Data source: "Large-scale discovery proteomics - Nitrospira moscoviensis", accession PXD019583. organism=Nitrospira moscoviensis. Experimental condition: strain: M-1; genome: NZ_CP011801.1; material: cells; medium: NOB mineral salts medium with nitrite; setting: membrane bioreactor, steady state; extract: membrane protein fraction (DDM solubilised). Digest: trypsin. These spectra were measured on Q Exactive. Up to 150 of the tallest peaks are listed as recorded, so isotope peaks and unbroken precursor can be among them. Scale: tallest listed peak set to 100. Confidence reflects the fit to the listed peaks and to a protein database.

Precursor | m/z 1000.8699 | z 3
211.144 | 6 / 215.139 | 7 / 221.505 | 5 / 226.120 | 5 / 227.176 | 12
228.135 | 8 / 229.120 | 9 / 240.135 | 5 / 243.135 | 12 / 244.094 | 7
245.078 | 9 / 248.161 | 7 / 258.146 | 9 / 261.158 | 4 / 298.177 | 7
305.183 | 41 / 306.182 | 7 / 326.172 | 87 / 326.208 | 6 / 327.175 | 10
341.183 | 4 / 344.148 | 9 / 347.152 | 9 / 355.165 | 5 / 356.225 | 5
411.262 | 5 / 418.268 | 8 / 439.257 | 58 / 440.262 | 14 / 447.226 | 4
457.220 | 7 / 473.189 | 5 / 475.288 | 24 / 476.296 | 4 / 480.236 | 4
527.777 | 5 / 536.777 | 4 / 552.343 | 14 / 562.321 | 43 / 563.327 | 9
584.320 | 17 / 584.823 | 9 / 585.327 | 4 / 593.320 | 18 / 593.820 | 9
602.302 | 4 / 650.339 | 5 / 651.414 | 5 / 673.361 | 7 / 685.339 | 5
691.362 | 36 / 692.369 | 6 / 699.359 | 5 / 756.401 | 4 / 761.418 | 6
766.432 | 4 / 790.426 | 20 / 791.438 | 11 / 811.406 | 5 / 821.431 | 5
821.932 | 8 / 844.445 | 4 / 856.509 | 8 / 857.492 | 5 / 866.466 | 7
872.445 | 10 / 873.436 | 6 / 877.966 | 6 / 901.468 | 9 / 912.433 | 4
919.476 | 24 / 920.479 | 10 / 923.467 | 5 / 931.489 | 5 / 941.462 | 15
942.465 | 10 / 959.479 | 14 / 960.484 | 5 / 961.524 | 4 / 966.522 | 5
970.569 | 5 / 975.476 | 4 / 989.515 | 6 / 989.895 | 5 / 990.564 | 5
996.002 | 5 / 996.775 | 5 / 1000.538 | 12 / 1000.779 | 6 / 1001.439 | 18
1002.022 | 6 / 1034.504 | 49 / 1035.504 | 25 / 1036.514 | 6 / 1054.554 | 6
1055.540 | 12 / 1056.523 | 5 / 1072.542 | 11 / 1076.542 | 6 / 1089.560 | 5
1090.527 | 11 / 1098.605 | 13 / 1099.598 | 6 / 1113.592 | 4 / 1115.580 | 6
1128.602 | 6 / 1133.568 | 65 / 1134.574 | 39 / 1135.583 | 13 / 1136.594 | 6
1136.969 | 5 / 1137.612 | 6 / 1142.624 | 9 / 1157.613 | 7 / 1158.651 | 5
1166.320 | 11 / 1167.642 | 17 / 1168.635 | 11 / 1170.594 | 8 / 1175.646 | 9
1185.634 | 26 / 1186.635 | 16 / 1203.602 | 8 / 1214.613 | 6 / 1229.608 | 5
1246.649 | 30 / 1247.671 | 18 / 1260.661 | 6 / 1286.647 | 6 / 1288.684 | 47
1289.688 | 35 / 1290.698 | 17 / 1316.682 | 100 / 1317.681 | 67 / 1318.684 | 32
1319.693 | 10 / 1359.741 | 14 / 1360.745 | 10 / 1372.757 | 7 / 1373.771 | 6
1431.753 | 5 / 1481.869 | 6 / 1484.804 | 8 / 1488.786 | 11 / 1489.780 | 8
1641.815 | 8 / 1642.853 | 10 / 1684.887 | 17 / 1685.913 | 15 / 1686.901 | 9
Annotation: 215.14 internal LT, 227.18 b2, 228.14 internal IGG, 229.12 internal VE, 240.14 internal SGL-H2O, 243.14 internal EL, 245.08 internal DE, 258.15 internal SGL, 305.18 y3, 326.17 internal PVE, 327.18 internal PVE isotope, 344.15 internal VDE, 418.27 y4, 439.26 internal PVEL, 440.26 internal PVEL isotope, 473.19 internal DEVE, 475.29 y5, 552.34 internal PVELI, 562.32 y6, 563.33 y6 isotope, 584.32 b12-H2O++, 584.82 b12-H2O++ isotope, 585.33 b12-H2O++ 2nd isotope, 593.32 b12++, 593.82 b12++ isotope, 650.34 b13-NH3++, 673.36 y7-H2O, 691.36 y7, 692.37 y7 isotope, 790.43 y8, 821.43 b16++, 821.93 b16++ isotope, 856.51 b8, 877.97 b17++, 901.47 y9-H2O, 919.48 y9, 920.48 y9 isotope, 1034.50 y10, 1035.50 y10 isotope, 1036.51 y10 2nd isotope, 1098.61 b11, 1133.57 y11, 1134.57 y11 isotope, 1135.58 y11 2nd isotope, 1136.59 y11 3rd isotope, 1167.64 b12-H2O, 1185.63 b12, 1186.64 b12 isotope, 1229.61 y12-NH3, 1246.65 y12, 1288.68 a13, 1289.69 a13 isotope, 1290.70 a13 2nd isotope, 1316.68 b13, 1317.68 b13 isotope, 1318.68 b13 2nd isotope, 1319.69 b13 3rd isotope, 1359.74 y13, 1360.75 y13 isotope, 1488.79 y14, 1489.78 y14 isotope, 1641.82 b16, 1684.89 y16
ID: IIGGPRVYGGQSMPVELIVDEVESGLTGK
How sure: 90%
Other possibilities: none found
PTMs: none; Chemical formula: C132H218N34O43S; Precursor mass error: +8.0 ppm; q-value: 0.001; From protein: Pyruvate:ferredoxin oxidoreductase alpha subunit (forA, A0A0K2G835); Location: 389-417; Taxon: Nitrospira moscoviensis; Neutral mass: 2999.588 Da; Residues the ladder does not order: G3-Y8, G9-Q11, P14-V15, T27-K29